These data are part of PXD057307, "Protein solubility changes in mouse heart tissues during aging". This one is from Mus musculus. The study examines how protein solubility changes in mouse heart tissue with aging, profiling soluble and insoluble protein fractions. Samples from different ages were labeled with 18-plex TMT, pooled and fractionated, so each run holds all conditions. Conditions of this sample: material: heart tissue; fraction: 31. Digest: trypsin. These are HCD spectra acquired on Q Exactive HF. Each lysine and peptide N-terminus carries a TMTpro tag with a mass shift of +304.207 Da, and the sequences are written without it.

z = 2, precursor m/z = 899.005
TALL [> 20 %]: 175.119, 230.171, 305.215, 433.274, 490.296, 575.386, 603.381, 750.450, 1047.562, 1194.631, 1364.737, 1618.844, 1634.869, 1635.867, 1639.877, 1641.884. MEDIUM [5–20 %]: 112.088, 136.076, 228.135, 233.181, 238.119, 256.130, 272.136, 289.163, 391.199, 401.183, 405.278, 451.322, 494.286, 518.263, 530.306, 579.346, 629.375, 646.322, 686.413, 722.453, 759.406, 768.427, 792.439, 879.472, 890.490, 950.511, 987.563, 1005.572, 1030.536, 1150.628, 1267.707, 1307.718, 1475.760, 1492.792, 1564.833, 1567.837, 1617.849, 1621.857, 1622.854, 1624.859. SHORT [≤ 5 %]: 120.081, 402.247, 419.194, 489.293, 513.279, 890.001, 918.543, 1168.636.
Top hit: QGIFPASYVQINR
P(correct): 99%
Modifications: only the fixed ones; Formula: C76[13C]7H130N20[15N]2O22; Explained intensity: 65%; Backbone bonds with an ion: 12 of 12; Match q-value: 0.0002; Protein: Vinexin (Sorbs3, Q9R1Z8); Location: 566-578; Precursor neutral mass: 1795.995 Da; Residues whose order the peaks leave open: none
Assigned peaks:
m/z 1047.562: y9
m/z 1194.631: y10
m/z 750.450: b4
m/z 1364.737: y12
m/z 603.381: b3
m/z 490.296: b2
m/z 433.274: b1
m/z 575.386: a3
m/z 175.119: y1
m/z 305.215: intact tag
m/z 405.278: a1
m/z 1307.718: y11
m/z 879.472: y7
m/z 530.306: y4
m/z 272.136: y2-NH3
m/z 646.322: internal-PASYVQ
m/z 950.511: y8
m/z 722.453: a4
m/z 136.076: Y immonium
m/z 1005.572: b7
m/z 629.375: y5
m/z 391.199: internal-YVQ
m/z 1030.536: y9-NH3
m/z 518.263: internal-PASYV
m/z 256.130: internal-PAS
m/z 228.135: internal-VQ
m/z 890.490: precursor-NH3++
m/z 1267.707: b9
m/z 1150.628: b8-H2O
m/z 987.563: b7-H2O
m/z 289.163: y2
m/z 792.439: y6
m/z 238.119: internal-PAS-H2O
m/z 112.088: R-NH3 immonium
m/z 890.001: precursor-H2O++
m/z 1168.636: b8
m/z 419.194: internal-PASY
m/z 918.543: b6
m/z 513.279: y4-NH3
m/z 402.247: y3
m/z 120.081: F immonium